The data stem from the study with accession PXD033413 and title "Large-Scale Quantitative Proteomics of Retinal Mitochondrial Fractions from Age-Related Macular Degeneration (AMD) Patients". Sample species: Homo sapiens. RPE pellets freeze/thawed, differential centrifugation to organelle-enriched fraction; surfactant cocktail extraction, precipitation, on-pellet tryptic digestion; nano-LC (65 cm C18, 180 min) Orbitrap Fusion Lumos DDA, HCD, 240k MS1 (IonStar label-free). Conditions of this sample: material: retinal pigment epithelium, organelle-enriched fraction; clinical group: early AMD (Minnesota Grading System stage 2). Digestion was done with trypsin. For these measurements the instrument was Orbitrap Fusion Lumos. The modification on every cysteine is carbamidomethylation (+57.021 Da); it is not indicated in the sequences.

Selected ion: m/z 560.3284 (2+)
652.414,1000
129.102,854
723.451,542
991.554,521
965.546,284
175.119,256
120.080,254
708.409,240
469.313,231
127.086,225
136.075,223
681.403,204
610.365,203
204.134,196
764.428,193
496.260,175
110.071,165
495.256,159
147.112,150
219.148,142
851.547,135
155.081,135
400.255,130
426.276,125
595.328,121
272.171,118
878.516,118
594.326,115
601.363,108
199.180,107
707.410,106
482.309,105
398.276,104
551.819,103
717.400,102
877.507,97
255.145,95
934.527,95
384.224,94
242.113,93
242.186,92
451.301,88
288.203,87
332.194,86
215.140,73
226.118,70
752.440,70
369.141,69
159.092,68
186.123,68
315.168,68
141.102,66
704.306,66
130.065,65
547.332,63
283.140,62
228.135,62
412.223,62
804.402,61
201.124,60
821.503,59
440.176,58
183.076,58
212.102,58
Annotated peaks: 136.075 imm(Y), 175.119 y1, 186.123 b2, 226.118 b3-17, 288.203 y2, 551.819 precursor-17(2+), 601.363 y5, 764.428 y6, 877.507 y7, 934.527 y8, 991.554 y9
Top candidate: KGGLYAELIR
Conf.: 99%
Lower-ranked matches: nothing close
Modifications: none
Chemical formula: C51H86N14O14
Theoretical neutral mass: 1118.6448 Da
Mass error: -2.3 ppm
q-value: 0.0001
Taxon: Homo sapiens
Measured neutral mass: 1118.642 Da
Likely interfering peptide: GPSGLLVYQGK [z=2] - 147.112 y1, 155.081 b2, 204.134 y2, 242.113 b3, 332.194 y3, 495.256 y4, 594.326 y5, 707.410 y6